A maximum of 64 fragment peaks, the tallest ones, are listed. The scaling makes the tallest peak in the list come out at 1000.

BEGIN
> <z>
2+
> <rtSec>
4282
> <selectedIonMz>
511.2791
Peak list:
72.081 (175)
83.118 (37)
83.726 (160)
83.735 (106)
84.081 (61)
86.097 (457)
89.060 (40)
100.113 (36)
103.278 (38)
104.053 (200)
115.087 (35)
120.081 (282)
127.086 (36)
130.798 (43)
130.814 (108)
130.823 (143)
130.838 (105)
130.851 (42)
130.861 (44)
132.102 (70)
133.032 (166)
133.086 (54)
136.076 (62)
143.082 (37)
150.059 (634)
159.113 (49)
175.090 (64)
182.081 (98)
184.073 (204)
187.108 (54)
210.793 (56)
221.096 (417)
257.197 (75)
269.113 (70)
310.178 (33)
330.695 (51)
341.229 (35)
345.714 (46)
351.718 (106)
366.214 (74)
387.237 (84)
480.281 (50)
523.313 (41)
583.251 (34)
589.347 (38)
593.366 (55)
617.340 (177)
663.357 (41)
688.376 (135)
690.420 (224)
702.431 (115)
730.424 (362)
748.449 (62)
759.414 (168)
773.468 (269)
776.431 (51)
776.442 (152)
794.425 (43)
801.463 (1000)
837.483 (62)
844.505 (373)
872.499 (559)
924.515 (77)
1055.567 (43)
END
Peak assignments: L/I immonium = 86.097 | M immonium = 104.053 | int. AA-28 = 115.087 | F immonium = 120.081 | int. AA = 143.082 | y1 = 150.059 | y2 = 221.096 | b3 = 341.229 | a5 = 589.347 | b5 = 617.340 | a6 = 702.431 | b6 = 730.424 | a7 = 773.468 | b7 = 801.463 | a8 = 844.505 | b8 = 872.499
Top hit: LAREFLAAM (confidence 99%)
Modifications: none
Elemental formula: C46H76N12O12S
Calculated monoisotopic mass: 1020.5426 Da
Precursor error: +1.0 ppm
Cleavages seen: 5 of 8
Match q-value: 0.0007
From protein: Peptidyl-prolyl cis-trans isomerase FKBP8 (FKBP8, Q14318)
Observed mass: 1020.544 Da
Order not shown by the fragments: L1-R3, E4-F5

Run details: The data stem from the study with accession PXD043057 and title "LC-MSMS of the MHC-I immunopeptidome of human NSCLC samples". Source species: Homo sapiens. Conditions of this sample: material: lung tumor tissue; clinical group: non-small cell lung carcinoma; extract: MHC class I immunoprecipitation (W6/32), eluted peptides. Protease digestion: not performed. Analysis was carried out on orbitrap.